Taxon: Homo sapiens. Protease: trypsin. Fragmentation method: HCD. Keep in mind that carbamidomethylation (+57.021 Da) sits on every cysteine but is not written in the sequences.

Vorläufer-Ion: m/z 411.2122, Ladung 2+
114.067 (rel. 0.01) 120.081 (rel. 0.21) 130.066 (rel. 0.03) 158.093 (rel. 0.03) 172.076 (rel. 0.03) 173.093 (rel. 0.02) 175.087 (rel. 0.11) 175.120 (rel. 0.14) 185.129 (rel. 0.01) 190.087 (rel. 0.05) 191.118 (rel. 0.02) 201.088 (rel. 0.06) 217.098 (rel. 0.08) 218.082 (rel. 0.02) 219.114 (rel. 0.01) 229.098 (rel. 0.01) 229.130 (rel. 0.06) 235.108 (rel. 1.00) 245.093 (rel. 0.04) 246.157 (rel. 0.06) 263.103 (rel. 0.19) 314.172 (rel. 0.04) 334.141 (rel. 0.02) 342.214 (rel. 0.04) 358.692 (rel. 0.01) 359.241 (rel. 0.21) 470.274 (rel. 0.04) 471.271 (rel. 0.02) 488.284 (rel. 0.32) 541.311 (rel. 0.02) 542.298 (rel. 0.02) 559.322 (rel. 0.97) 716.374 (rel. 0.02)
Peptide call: N[+0.9840]FAELAR (very high, 99%)
Modified residues: deamidation on N1 | Elemental formula: C36H56N10O12 | Monoisotopic mass: 820.4079 Da | Protein's organism: Homo sapiens
Peak annotations: {"120.081": "imm F", "158.093": "y1-NH3", "173.093": "internal-AE-CO", "175.120": "y1", "185.129": "internal-LA", "191.118": "internal-FA-CO", "201.088": "internal-AE", "219.114": "internal-FA", "229.130": "y2-NH3", "235.108": "a2", "245.093": "b2-H2O", "246.157": "y2", "263.103": "b2", "314.172": "internal-AEL", "334.141": "b3", "342.214": "y3-NH3", "359.241": "y3", "470.274": "y4-H2O", "488.284": "y4", "541.311": "y5-H2O", "542.298": "y5-NH3", "559.322": "y5"}